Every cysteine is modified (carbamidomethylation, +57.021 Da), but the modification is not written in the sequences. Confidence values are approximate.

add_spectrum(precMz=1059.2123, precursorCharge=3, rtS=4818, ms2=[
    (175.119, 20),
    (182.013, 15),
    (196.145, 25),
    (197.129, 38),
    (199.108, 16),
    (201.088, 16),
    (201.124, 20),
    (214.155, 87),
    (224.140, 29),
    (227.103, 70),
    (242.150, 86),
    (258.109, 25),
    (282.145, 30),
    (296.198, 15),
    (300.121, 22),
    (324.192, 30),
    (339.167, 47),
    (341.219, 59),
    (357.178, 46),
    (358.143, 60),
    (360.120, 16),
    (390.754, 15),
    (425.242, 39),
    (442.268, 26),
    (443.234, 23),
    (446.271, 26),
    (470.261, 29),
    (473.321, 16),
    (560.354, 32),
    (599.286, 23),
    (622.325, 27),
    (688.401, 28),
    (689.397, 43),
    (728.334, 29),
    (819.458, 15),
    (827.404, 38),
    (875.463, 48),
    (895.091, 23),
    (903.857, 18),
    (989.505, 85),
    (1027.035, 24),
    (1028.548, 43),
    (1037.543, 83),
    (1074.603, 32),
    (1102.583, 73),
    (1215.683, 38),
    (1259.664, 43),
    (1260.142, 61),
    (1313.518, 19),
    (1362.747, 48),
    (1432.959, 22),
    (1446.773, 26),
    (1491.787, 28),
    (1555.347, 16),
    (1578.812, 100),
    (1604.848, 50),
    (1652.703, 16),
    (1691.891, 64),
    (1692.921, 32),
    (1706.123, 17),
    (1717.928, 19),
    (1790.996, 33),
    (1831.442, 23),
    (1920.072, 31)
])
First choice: QLVTSEPEMIGAEVISEFLINGEESKVAR (0.99)
Modified residues: none
Formula: C138H227N35O48S
Precursor mass error: +1.0 ppm
Matched intensity: 57%
Source protein: Trafficking protein particle complex subunit 8 (TRAPPC8, Q9Y2L5)
Protein positions: 795-823
Labelled peaks: 1578.812 y14, 214.155 a2, 242.150 b2, 989.505 y9, 1102.583 y10, 227.103 internal EP, 1691.891 y15, 358.143 internal PEM, 341.219 b3, 875.463 y8, 1362.747 y12, 357.178 internal GAEV, 689.397 y6, 1259.664 y23++, 425.242 b4-NH3, 1215.683 y11, 1790.996 y16, 560.354 y5, 324.192 b3-NH3, 224.140 b2-H2O, 1491.787 y13, 442.268 b4, 258.109 internal GAE, 599.286 internal PEMIGA, 175.119 y1, 201.124 internal VT, 199.108 internal EP-CO, 201.088 internal AE, 473.321 y4

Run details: Sample: Homo sapiens. The sample: clinical group: histologically normal; time: fetal; material: ovary; extract: basic reversed-phase peptide fractionation; method: basic reversed-phase fractionation, LTQ Orbitrap Elite; fraction: 19. The digesting enzyme was trypsin. Frag. method: HCD.